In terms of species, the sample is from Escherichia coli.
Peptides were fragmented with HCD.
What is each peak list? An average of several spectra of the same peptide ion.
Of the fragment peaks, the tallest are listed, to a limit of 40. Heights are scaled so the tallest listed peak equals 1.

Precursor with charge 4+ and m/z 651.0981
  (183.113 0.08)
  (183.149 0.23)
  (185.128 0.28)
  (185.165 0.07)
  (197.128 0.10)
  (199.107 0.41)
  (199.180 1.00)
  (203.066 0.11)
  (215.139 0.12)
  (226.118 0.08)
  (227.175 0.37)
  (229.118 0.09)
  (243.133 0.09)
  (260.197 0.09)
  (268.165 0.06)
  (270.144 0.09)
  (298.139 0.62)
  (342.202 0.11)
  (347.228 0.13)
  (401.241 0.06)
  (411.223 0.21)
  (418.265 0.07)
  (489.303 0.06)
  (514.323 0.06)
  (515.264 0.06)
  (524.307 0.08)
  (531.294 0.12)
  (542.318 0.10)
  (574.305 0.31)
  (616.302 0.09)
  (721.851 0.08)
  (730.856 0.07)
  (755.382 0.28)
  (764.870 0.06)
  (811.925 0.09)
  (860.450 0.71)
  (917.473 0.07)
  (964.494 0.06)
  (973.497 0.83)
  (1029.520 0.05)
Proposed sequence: LIDSIIPEPLGGAHRN(deam)PEAMAASLK
Probability: 90%
Mods: deamidation on N16
Theoretical neutral mass: 2600.3632 Da
Intensity explained: 40%
Bonds covered: 8 of 24
Species: Escherichia coli
Peak assignments:
  (183.113 0.08) (?)
  (183.149 0.23) (?)
  (185.128 0.28) (?)
  (185.165 0.07) (?)
  (197.128 0.10) (?)
  (199.107 0.41) (?)
  (199.180 1.00) (a2)
  (203.066 0.11) (?)
  (215.139 0.12) (?)
  (226.118 0.08) (?)
  (227.175 0.37) (b2)
  (229.118 0.09) (?)
  (243.133 0.09) (?)
  (260.197 0.09) (y2)
  (268.165 0.06) (internal PLG)
  (270.144 0.09) (?)
  (298.139 0.62) (internal PEA)
  (342.202 0.11) (b3)
  (347.228 0.13) (y3)
  (401.241 0.06) (y4-NH3)
  (411.223 0.21) (b4-H2O)
  (418.265 0.07) (y4)
  (489.303 0.06) (y5)
  (514.323 0.06) (a5)
  (515.264 0.06) (?)
  (524.307 0.08) (b5-H2O)
  (531.294 0.12) (?)
  (542.318 0.10) (b5)
  (574.305 0.31) (?)
  (616.302 0.09) (?)
  (721.851 0.08) (?)
  (730.856 0.07) (?)
  (755.382 0.28) (?)
  (764.870 0.06) (?)
  (811.925 0.09) (?)
  (860.450 0.71) (?)
  (917.473 0.07) (y9)
  (964.494 0.06) (?)
  (973.497 0.83) (?)
  (1029.520 0.05) (?)